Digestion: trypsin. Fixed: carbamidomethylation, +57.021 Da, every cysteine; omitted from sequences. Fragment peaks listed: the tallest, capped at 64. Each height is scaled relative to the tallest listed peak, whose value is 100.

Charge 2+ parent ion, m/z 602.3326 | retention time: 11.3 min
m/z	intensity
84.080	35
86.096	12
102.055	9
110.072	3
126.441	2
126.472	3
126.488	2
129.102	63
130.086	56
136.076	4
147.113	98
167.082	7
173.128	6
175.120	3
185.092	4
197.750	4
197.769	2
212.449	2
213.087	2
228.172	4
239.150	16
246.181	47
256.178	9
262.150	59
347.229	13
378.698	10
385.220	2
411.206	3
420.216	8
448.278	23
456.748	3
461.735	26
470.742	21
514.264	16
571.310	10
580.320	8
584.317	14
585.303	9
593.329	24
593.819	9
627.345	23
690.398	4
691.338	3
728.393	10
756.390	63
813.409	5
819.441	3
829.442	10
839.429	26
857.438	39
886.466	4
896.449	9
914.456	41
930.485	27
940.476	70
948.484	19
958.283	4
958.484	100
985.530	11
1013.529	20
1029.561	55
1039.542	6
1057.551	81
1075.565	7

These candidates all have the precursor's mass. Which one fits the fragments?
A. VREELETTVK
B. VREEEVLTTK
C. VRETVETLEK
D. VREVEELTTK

Best fit: A

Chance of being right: 99%
Labelled peaks: 958.484: b8, 147.113: y1, 1057.551: b9, 940.476: b8-18, 129.102: y1-18, 756.390: b6, 130.086: y1-17, 1029.561: a9, 246.181: y2, 857.438: b7, 84.080: imm. K-17, 930.485: y8-18, 839.429: b7-18, 593.329: prec-18(2+), 627.345: b5, 448.278: y4, 470.742: b8-18(2+), 948.484: y8, 514.264: b4, 239.150: b2-17, 347.229: y3, 86.096: imm. L/I, 829.442: a7, 378.698: b6(2+), 728.393: a6, 593.819: prec-17(2+), 256.178: b2, 102.055: imm. E, 420.216: b7-18(2+), 1039.542: b9-18, 228.172: y2-18, 690.398: y6, 819.441: y7, 385.220: b3